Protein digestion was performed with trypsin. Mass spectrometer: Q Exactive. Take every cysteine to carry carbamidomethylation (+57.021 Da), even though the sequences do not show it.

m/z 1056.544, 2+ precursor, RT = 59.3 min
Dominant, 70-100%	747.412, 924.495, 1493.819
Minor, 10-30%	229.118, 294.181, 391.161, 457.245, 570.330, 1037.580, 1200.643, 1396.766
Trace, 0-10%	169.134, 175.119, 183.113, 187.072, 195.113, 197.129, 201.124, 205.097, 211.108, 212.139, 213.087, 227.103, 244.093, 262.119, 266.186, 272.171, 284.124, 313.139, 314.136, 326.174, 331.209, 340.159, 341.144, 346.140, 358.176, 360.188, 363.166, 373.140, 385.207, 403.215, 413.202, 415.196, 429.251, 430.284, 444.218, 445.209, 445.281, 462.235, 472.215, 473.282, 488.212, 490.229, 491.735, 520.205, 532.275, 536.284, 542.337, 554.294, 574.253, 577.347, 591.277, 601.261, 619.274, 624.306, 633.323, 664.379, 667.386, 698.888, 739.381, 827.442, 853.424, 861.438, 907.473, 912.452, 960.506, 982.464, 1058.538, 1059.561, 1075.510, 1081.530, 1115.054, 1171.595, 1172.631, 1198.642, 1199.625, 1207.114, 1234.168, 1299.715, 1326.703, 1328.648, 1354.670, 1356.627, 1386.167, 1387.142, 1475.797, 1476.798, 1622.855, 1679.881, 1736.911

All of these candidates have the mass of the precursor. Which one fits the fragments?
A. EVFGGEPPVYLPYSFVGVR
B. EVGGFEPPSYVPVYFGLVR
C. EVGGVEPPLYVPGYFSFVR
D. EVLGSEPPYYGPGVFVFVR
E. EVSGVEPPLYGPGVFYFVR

A: EVFGGEPPVYLPYSFVGVR.

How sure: secure
Assigned peaks: internal-PV-CO at 169.134; y1 at 175.119; internal-GE at 187.072; internal-PP at 195.113; internal-PV at 197.129; a2 at 201.124; internal-FG at 205.097; b2-H2O at 211.108; internal-EP at 227.103; b2 at 229.118; internal-GGE at 244.093; internal-FGG at 262.119; internal-GEP at 284.124; internal-PPV at 294.181; y3 at 331.209; internal-GGEP at 341.144; b3-H2O at 358.176; internal-FGGE at 391.161; b4-H2O at 415.196; internal-PPVY at 457.245; a5 at 462.235; b5-H2O at 472.215; b5 at 490.229; internal-PPVYL at 570.330; y5 at 577.347; a6 at 591.277; b6-H2O at 601.261; b6 at 619.274; y6 at 664.379; internal-PPVYLP at 667.386; y12²⁺ at 698.888; y13²⁺ at 747.412; y7 at 827.442; y8-NH3 at 907.473; b9 at 912.452; y8 at 924.495; y9 at 1037.580; b10 at 1075.510; y10 at 1200.643; y11 at 1299.715; y12 at 1396.766; y13-H2O at 1475.797; y13-NH3 at 1476.798; y13 at 1493.819; y14 at 1622.855; y15 at 1679.881; y16 at 1736.911